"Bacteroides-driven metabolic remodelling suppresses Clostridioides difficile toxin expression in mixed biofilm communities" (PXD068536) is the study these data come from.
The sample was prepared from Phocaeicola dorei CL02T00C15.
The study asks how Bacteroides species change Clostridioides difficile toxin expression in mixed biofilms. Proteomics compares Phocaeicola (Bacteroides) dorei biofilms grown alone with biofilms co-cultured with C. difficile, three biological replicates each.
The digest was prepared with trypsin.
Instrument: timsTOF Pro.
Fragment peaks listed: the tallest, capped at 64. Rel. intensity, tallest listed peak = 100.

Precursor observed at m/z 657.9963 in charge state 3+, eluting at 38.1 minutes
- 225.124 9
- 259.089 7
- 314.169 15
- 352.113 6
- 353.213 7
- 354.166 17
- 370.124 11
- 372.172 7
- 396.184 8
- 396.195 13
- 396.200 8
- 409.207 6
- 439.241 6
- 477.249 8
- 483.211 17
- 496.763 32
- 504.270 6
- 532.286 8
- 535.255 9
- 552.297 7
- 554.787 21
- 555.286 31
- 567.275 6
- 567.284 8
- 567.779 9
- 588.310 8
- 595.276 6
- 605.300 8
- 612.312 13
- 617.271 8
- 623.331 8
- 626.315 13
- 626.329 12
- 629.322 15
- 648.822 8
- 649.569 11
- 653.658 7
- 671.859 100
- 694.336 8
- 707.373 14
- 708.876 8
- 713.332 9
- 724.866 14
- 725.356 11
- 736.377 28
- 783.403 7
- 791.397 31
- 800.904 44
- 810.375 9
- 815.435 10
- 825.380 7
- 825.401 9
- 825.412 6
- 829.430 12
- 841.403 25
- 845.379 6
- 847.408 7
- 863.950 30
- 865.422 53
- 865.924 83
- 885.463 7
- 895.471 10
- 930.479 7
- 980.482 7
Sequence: EIEEEPANRIPVEGFDK
Match confidence: very high, 99%
Molecular formula: C86H134N22O31; Intensity explained: 46%; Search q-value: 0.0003; Precursor neutral mass: 1970.967 Da; Stretches of unproven order: E1-I2, A7-I10, E13-G14, F15-K17
Ion assignments: {"y(3)": 409.207, "y(5)": 595.276, "y(6)": 694.336, "y(7)": 791.397, "y(7)^2+": 396.200, "y(11)^2+": 623.331, "y(12)^2+": 671.859, "y(13)^2+": 736.377, "y(14)^2+": 800.904, "y(15)^2+": 865.422, "b(3)": 372.172, "b(2)-H2O": 225.124, "b(3)-H2O": 354.166, "b(4)-H2O": 483.211, "b(15)-NH3^2+": 847.408, "PANR internal": 439.241, "y(15)^2+ 13C": 865.924}